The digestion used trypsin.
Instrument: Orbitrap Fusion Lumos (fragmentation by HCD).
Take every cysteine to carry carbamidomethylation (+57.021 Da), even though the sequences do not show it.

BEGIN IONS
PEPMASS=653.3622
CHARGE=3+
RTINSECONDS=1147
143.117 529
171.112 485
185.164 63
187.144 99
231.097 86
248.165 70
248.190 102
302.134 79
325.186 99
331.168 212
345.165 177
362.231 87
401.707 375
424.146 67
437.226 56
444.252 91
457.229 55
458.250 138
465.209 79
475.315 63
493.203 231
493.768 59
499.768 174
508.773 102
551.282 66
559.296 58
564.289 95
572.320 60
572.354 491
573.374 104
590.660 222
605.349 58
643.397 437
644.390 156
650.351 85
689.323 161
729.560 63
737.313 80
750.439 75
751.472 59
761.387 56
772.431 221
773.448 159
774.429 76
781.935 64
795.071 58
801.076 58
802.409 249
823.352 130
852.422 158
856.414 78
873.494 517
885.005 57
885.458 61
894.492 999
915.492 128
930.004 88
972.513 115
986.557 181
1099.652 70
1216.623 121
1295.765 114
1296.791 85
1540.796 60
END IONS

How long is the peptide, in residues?
Length: 18 residues.

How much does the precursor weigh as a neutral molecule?
(m/z − 1.00728) × 3 = 1957.065 Da.

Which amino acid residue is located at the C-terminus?
Lysine, symbol K.

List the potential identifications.
VAPEEHPVLLTEAPLNPK[Label:2H(4)] - 0.90

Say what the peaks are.
y16++ = 894.492; a2 = 143.117; y8 = 873.494; b2 = 171.112; y6 = 643.397; internal-PEEH = 493.203; y14-H2O++ = 772.431; y9 = 986.557; internal-PEEHPV = 689.323; b9 = 972.513; y12 = 1295.765; y2 = 248.190; internal-PLN = 325.186; y17++ = 930.004; y3 = 362.231; internal-TEA = 302.134; y10 = 1099.652; y4 = 475.315

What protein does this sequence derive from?
Actin, cytoplasmic 2 (ACTG1, P63261), residues 96 to 113; it is shared, with other genes numbering 1.

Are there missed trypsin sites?
No, none.